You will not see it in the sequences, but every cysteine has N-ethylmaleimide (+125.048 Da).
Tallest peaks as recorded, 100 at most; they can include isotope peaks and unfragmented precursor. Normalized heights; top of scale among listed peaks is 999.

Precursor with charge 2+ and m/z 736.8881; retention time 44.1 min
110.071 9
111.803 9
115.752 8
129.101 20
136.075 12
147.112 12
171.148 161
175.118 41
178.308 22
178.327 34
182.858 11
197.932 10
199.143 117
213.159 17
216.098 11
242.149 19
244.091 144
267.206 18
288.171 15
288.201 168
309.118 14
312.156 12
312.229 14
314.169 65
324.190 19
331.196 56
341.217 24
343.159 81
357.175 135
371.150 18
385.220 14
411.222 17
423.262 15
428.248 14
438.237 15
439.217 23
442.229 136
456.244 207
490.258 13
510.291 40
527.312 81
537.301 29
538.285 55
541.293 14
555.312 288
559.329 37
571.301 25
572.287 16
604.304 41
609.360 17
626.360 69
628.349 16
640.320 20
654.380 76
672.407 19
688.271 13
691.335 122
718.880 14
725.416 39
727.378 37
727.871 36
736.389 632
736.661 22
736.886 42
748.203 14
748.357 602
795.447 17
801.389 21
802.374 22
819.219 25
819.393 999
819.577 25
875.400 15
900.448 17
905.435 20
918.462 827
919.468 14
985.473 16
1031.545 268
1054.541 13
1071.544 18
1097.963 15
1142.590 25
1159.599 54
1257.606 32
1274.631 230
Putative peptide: VVDQLVAGSNSDIR, 99%
Modifications: none
Calculated monoisotopic mass: 1471.7631 Da
Mass error: -1.0 ppm
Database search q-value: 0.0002
Residues whose order the peaks leave open: S11-D12
Fragment matches: 175.12 [y1+]; 288.20 [y2+]; 490.26 [y4+]; 604.30 [y5+]; 691.34 [y6+]; 748.36 [y7+]; 819.39 [y8+]; 918.46 [y9+]; 1031.55 [y10+]; 1159.60 [y11+]; 1274.63 [y12+]; 199.14 [b2+]; 314.17 [b3+]; 442.23 [b4+]; 555.31 [b5+]; 654.38 [b6+]; 725.42 [b7+]; 385.22 [y3-H2O+]; 801.39 [y8-H2O+]; 802.37 [y8-NH3+]; 900.45 [y9-H2O+]; 571.30 [y11-H2O++]; 1257.61 [y12-NH3+]; 537.30 [b5-H2O+]; 538.29 [b5-NH3+]; 171.15 [a2+]; 736.89 [prec++]; 213.16 [int(LV)]; 216.10 [int(AGS)]; 242.15 [int(QL)]; 244.09 [int(DQ)]; 341.22 [int(QLV)]; 343.16 [int(VDQ)]; 357.18 [int(DQL)]; 456.24 [int(VDQL)]; 919.47 [y9+ isotope]

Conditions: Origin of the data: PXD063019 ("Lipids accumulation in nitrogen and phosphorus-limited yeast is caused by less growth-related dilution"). Species listed for the study: Yarrowia lipolytica and Rhodotorula toruloides. Conditions of this sample: strain: IFO0880; material: cells; method: label-free data-dependent acquisition, Orbitrap Fusion Lumos. The peptides come from proteins digested with trypsin. Note that fragmentation was by HCD.